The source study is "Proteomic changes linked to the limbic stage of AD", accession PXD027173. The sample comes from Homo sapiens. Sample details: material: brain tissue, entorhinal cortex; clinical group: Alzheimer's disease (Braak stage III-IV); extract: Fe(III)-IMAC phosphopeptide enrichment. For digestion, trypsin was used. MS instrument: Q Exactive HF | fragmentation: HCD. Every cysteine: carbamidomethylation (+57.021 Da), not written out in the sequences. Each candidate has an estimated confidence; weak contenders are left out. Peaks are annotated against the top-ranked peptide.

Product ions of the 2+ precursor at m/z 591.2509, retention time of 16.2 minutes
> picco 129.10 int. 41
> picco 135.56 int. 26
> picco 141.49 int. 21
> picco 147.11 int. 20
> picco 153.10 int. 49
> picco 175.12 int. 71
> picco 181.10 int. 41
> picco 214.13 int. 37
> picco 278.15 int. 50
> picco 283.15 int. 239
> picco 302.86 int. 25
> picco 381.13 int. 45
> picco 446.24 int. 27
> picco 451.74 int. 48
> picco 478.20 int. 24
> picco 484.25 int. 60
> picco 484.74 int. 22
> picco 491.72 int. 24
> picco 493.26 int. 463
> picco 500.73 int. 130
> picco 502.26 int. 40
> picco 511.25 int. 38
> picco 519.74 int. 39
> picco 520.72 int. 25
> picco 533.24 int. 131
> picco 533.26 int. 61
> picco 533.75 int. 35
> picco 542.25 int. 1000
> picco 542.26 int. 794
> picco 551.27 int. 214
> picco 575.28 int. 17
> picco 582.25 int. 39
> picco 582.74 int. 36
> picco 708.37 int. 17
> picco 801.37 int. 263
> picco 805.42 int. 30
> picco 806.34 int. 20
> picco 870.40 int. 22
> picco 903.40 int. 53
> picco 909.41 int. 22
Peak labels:
  175.12 y1
  446.24 y4
  575.28 y5
  801.37 y7
  214.13 b2
  381.13 b3
  870.40 y8-H3PO4
  283.15 b3-H3PO4
  909.41 b9-H3PO4
  542.26 precursor-H3PO4(2+)
  582.25 precursor-H2O(2+)
  582.74 precursor-NH3(2+)
Putative IDs:
* RGS(ph)PEEAAER	0.99
Theoretical neutral mass: 1180.4874 Da; Precursor error: -0.1 ppm; Matched intensity: 37%; Bonds covered: 5 of 9; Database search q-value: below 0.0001; From protein: Voltage-dependent N-type calcium channel subunit alpha-1B (CACNA1B, Q00975); Position in protein: 921-930; Precursor neutral mass: 1180.487 Da